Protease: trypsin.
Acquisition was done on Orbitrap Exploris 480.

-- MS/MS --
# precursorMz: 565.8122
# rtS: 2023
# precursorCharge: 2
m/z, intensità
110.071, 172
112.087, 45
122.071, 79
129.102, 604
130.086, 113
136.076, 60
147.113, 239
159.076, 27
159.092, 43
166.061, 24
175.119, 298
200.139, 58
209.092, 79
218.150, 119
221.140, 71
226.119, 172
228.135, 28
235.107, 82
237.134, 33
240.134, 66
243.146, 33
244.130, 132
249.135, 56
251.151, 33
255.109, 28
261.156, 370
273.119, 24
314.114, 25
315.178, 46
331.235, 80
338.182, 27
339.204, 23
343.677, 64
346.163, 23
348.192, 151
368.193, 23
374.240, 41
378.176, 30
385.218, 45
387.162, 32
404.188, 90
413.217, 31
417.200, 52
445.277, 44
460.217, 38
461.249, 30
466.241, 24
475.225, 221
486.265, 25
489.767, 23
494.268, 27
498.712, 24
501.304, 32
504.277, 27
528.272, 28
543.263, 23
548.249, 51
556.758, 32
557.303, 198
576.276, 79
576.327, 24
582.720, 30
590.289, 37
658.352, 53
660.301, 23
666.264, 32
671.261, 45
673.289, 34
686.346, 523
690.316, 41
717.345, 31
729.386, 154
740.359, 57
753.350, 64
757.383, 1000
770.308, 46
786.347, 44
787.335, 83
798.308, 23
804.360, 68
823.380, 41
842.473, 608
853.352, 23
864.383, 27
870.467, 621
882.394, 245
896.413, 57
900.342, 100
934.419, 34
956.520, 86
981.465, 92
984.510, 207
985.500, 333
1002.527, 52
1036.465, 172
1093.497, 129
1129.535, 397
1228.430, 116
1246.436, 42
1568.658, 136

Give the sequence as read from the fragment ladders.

The neutral mass of the precursor (m/z 565.8122, 2+) is 1129.610 Da.

We read the y series from the C-terminus, starting from water plus a proton (19.018):
y1 147.113: +128.095 = K
y2 261.156: +114.043 = N
y3 374.240: +113.084 = L/I
y4 445.277: +71.037 = A
Delta (MH+ - last y): 685.34 = residues left unassigned

Reading the b ions from the N-terminus, with a proton (1.007) as the start:
b(n) 385.218: +384.211 = residues left unassigned
b(n) 486.265: +101.047 = T
b(n) 557.303: +71.038 = A
b(n) 686.346: +129.043 = E
b(n) 757.383: +71.037 = A
b(n) 870.467: +113.084 = L/I
b(n) 984.510: +114.043 = N
End of the b ladder to MH+ - H2O: 128.10 = K

So far the sequence reads [384.211 Da]TAEALNK, with masses in place of the unread parts. Any L could be I.

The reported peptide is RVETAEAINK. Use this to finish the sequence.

384.211: RVE, 384.212 by calculation
Whole peptide: calculated 1129.609 Da, measured 1129.610.

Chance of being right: 99%
Annotated peaks:
| m/z | ion |
|---|---|
| 112.087 | immonium R-NH3 |
| 129.102 | y1-H2O |
| 130.086 | y1-NH3 |
| 147.113 | y1 |
| 243.146 | y2-H2O |
| 244.130 | y2-NH3 |
| 261.156 | y2 |
| 343.677 | b6²⁺ |
| 368.193 | b3-NH3 |
| 374.240 | y3 |
| 385.218 | b3 |
| 445.277 | y4 |
| 486.265 | b4 |
| 557.303 | b5 |
| 658.352 | a6 |
| 686.346 | b6 |
| 729.386 | a7 |
| 740.359 | b7-NH3 |
| 757.383 | b7 |
| 842.473 | a8 |
| 870.467 | b8 |
| 956.520 | a9 |
| 984.510 | b9 |